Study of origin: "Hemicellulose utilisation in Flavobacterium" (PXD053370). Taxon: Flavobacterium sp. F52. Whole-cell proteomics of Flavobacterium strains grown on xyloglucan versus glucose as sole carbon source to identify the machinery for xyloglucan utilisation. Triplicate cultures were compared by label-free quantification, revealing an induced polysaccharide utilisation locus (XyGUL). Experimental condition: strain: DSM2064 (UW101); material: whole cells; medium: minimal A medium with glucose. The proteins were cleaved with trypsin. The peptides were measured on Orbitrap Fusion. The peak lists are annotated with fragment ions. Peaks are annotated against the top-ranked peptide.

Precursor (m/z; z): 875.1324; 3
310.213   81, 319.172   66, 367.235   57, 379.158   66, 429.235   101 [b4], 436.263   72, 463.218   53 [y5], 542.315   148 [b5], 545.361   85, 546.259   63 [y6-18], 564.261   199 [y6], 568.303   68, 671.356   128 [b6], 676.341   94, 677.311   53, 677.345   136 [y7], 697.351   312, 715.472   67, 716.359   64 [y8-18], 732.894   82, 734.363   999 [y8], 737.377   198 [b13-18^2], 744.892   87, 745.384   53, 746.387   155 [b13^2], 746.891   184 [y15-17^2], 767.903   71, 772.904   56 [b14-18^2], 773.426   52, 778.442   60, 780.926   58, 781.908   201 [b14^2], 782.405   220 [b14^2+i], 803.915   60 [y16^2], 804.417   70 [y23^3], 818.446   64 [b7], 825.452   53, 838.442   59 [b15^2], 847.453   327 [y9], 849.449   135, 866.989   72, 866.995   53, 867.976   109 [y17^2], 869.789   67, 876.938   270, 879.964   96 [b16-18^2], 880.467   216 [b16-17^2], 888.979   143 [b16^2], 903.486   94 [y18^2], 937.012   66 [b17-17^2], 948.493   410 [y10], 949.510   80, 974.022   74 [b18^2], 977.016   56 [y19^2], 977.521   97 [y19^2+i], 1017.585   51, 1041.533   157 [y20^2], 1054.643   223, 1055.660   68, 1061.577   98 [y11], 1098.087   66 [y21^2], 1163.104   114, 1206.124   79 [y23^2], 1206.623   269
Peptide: VISEIEFAKPFTEALTIGITGSN(deam)GK, highly likely, 90%
Mods: deamidation on N23
Formula: C119H191N27O39
Calculated monoisotopic mass: 2622.3792 Da
Precursor error: -1.5 ppm
Share of listed intensity explained: 64%